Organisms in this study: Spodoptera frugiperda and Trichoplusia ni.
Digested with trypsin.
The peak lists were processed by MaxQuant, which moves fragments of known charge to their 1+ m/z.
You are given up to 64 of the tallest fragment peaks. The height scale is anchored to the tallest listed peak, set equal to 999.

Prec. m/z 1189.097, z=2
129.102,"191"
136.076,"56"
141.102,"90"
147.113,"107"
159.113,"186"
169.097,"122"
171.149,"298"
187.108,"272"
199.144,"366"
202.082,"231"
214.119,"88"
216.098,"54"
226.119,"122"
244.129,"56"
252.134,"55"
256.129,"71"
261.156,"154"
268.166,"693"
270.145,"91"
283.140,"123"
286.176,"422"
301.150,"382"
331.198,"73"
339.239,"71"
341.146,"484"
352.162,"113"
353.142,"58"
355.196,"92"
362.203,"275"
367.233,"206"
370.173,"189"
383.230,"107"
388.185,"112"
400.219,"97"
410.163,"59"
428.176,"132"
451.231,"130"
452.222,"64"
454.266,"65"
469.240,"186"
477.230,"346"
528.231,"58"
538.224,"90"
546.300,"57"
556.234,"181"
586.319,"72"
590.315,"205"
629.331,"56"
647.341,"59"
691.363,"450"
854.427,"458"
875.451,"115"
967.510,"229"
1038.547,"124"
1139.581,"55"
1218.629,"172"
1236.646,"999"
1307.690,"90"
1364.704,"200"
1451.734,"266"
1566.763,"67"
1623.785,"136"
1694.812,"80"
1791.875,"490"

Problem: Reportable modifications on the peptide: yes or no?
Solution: No reportable modification.

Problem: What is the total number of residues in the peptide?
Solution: Number of residues: 24.

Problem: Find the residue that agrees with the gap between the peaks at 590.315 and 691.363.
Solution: Between the peaks lies a gap of 101.048, matching threonine (T), for which the residue mass is 101.048.

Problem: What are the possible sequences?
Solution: VVSVNSPAGDSGAPTALYTLDTNK - almost certain

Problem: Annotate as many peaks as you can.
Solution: y1-H2O (129.10), imm. Y (136.08), internal PA-CO (141.10), y1 (147.11), internal VS-CO (159.11), internal PA (169.10), a2 (171.15), internal VS (187.11), b2 (199.14), internal NS (202.08), internal VN (214.12), internal TN (216.10), internal PAG (226.12), y2-NH3 (244.13), internal APT-H2O (252.13), internal SPA (256.13), y2 (261.16), b3-H2O (268.17), internal APT (270.15), internal SVN-H2O (283.14), b3 (286.18), internal SVN (301.15), internal PAGD (341.15), y3 (362.20), b4-H2O (367.23), internal NSPA (370.17), internal PTAL (383.23), internal SVNS (388.19), internal VSVN (400.22), internal PAGDS (428.18), y4 (477.23), b6 (586.32), y5 (590.32), internal PTALYT (647.34), y6 (691.36), y7 (854.43), y8 (967.51), y9 (1038.55), y11-H2O (1218.63), y11 (1236.65), y12 (1307.69), y13 (1364.70), y14 (1451.73), y15 (1566.76), y16 (1623.79), y17 (1694.81), y18 (1791.88)

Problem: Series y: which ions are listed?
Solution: y1, y2, y3, y4, y5, y6, y7, y8, y9, y11, y12, y13, y14, y15, y16, y17 and y18.